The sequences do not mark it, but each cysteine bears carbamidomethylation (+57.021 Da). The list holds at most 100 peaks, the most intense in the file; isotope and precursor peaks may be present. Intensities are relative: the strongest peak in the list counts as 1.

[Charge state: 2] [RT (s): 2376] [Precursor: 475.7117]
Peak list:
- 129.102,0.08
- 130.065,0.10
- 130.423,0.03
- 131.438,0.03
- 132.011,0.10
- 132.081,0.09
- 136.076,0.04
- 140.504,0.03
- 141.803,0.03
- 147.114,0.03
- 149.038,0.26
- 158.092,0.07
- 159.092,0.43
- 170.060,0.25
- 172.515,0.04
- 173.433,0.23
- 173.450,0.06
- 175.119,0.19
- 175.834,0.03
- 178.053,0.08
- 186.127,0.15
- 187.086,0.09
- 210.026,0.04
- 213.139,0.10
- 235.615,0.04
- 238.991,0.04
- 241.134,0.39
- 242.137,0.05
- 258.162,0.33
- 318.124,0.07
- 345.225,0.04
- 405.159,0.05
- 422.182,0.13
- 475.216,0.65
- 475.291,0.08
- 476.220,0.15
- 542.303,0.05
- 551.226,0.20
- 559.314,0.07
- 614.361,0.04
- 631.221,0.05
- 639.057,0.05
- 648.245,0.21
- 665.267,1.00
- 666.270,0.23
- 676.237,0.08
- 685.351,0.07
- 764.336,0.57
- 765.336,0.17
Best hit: WVNESCR - 0.99
PTMs: only the fixed ones
Formula: C39H59N13O13S
Theoretical neutral mass: 949.4076 Da
Bonds covered: 5 of 6
Protein: Protein chibby homolog 2 (Cby2, Q32MG2)
Precursor neutral mass: 949.409 Da
Peak labels: 158.092 -> y(1)-NH3, 159.092 -> Imm-W, 175.119 -> y(1), 258.162 -> a(2), 318.124 -> y(2)-NH3, 405.159 -> y(3)-NH3, 422.182 -> y(3), 551.226 -> y(4), 648.245 -> y(5)-NH3, 665.267 -> y(5), 666.270 -> y(5) isotope, 764.336 -> y(6), 765.336 -> y(6) isotope

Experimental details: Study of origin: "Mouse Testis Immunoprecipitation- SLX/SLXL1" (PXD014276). This sample is of Mus musculus origin. The sample: material: testis lysate; treatment: SLX/SLXL1 antibody immunoprecipitation. The digestion used trypsin. Peptides were fragmented with HCD.